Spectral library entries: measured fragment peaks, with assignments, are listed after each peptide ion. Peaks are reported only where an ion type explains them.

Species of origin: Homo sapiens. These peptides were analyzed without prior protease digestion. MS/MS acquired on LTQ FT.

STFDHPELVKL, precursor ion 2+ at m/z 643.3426
110.071 5 (immonium H)
120.080 13 (immonium F)
189.086 6 (b2)
243.169 8 (y2-NH3)
260.196 31 (y2)
560.244 6 (a5)
588.237 21 (b5)
685.306 4 (b6)
698.443 21 (y6)
814.326 11 (b7)
899.425 9 (a8)
927.420 24 (b8)
1008.478 7 (b9-H2O)
1026.488 100 (b9)
1097.606 29 (y9)
Posterior probability: 0.99